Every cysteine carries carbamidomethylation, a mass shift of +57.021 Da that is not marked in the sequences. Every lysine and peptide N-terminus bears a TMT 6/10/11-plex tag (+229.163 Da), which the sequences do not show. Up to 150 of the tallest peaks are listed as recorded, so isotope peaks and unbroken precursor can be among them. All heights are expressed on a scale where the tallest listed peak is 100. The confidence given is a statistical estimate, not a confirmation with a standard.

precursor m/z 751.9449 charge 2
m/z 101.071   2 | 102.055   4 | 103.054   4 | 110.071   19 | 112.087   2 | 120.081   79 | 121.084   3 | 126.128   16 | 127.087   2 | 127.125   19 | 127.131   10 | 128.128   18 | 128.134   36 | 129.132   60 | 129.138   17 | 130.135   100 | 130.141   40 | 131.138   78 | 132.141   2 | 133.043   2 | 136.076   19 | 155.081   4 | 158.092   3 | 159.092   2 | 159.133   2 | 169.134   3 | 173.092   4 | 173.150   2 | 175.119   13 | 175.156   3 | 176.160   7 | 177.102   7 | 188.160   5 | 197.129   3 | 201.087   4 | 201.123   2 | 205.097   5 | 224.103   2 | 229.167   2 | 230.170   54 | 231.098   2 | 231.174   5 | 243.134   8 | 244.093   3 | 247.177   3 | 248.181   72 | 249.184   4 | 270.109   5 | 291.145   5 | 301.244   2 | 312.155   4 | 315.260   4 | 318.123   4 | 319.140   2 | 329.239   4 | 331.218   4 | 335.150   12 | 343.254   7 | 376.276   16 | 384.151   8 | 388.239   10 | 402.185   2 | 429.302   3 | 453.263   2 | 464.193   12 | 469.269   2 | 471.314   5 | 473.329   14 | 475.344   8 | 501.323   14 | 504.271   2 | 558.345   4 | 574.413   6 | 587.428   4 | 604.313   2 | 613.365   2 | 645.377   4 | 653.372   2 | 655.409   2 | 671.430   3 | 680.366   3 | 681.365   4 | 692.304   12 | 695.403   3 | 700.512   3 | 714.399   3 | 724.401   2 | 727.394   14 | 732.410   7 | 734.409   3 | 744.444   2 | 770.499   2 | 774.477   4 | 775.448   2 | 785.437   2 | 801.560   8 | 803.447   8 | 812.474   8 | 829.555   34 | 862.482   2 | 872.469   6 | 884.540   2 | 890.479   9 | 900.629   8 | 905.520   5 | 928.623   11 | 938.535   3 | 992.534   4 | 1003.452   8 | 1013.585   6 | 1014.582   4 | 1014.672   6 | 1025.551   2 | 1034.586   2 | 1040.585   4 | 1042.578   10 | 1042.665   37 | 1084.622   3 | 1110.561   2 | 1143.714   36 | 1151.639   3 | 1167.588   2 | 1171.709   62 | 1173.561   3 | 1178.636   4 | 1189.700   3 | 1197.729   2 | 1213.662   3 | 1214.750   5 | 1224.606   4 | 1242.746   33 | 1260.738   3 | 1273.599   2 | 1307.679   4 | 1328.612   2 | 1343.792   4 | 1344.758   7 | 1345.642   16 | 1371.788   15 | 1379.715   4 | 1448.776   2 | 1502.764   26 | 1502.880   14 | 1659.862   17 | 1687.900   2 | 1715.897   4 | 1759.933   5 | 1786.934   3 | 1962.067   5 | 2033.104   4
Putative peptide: KLEVNEAEL
Match confidence: confident
Chemical formula: C61[13C]8H117N13[15N]2O21
Calculated monoisotopic mass: 1501.8758 Da
Precursor mass error: -0.3 ppm
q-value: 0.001
Taxon: Homo sapiens
Peak assignments:
* 587.428 = b1
* 700.512 = b2
* 829.555 = b3
* 928.623 = b4
* 1042.665 = b5
* 1171.709 = b6
* 1242.746 = b7
* 1371.788 = b8
* 243.134 = y2-H2O
* 613.365 = b7-NH3²⁺
* 801.560 = a3
* 900.629 = a4
* 1014.672 = a5
* 1143.714 = a6
* 1214.750 = a7
* 1343.792 = a8
* 1502.880 = prec
* 102.055 = immonium E
* 230.170 = cleaved tag
* 126.128 = reporter
* 127.125 = reporter
* 127.131 = reporter
* 128.128 = reporter
* 128.134 = reporter
* 129.132 = reporter
* 129.138 = reporter
* 130.135 = reporter
* 130.141 = reporter
* 131.138 = reporter
* 132.141 = reporter 13C
* 231.174 = cleaved tag 13C

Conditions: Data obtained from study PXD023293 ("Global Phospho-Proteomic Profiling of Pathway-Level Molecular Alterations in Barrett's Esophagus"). Sample source (organism): Homo sapiens. Sample conditions: material: esophageal biopsy; multiplexed: Barrett's esophagus, paired adjacent normal and non-Barrett's control biopsies. The peptides result from digestion with trypsin. Data acquired on Q Exactive HF-X. Fragment peaks have been charge-reduced to 1+ wherever their charge could be determined.